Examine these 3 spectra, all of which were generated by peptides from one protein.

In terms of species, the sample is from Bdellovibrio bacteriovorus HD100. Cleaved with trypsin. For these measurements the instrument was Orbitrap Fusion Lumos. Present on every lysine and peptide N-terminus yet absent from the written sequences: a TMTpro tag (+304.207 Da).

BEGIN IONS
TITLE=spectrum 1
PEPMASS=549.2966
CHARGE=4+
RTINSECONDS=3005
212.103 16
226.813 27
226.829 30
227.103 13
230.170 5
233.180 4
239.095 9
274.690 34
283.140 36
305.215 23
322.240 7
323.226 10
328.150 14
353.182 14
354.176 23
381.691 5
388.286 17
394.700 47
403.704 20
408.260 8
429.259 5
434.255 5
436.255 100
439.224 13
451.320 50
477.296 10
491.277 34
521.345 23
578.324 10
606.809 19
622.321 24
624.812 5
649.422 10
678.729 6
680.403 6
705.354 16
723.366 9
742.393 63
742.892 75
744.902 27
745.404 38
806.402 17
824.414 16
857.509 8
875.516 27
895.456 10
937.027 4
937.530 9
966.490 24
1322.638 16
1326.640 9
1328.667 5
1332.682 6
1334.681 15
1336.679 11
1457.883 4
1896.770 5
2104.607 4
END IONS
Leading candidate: GEMTTAAPNAAPETPK (firm, 99%)
Ion assignments:
y(2)^2 274.69
internal-APN 283.14
tag ion 305.22
internal-PET 328.15
internal-AAPN 354.18
y(5)-H2O^2 429.26
y(1) 451.32
b(2) 491.28
b(3) 622.32
y(3) 649.42
b(4)-H2O 705.35
b(4) 723.37
b(5)-H2O 806.40
b(5) 824.41
y(5)-H2O 857.51
y(5) 875.52
b(6) 895.46
b(7) 966.49

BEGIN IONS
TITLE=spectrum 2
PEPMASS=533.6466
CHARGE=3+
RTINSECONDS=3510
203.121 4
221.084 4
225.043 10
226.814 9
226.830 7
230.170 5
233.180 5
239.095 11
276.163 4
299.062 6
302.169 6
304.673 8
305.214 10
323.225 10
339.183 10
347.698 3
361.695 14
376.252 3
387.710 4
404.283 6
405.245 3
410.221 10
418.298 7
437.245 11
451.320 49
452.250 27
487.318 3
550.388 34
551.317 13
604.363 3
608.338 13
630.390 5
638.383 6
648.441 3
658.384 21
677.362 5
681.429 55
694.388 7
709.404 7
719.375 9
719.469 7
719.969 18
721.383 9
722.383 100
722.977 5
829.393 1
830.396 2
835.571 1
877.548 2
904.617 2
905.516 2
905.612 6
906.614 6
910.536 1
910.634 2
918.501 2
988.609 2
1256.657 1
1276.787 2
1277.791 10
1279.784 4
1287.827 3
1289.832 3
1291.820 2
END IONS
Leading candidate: M(ox)VGNPVMVK (firm, 99%)
Ion assignments:
tag ion 305.21
y(1) 451.32
b(1) 452.25
b(2)-CH4SO 487.32
y(2) 550.39
b(2) 551.32
b(3) 608.34
b(4)-CH4SO 658.38
y(3) 681.43
a(4) 694.39
b(4) 722.38
y(5) 877.55
b(6) 918.50

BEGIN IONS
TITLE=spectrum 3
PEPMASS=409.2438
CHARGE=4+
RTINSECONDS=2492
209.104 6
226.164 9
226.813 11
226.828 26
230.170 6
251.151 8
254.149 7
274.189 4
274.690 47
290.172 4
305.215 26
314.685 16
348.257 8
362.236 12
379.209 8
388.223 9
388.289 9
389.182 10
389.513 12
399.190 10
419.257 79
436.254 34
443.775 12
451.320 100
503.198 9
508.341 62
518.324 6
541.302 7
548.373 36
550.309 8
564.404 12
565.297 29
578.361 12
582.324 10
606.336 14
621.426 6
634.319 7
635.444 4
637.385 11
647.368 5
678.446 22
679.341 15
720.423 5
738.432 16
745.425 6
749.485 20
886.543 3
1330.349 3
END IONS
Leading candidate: GGVQIHTEGK (firm, 99%)
Ion assignments:
y(1)^2 226.16
tag ion 305.22
b(1) 362.24
internal-QIH 379.21
b(2) 419.26
y(1) 451.32
y(2) 508.34
b(3) 518.32
y(7)-NH3^2 550.31
y(3) 637.39
y(4)-H2O 720.42
y(4) 738.43

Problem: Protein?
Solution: FecR protein domain-containing protein (Bd2642, Q6MJX4).

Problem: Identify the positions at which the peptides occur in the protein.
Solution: GGVQIHTEGK (31-40), MVGNPVMVK (169-177), GEMTTAAPNAAPETPK (179-194).

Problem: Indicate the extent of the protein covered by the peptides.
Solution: 35 of 305 residues covered (11%).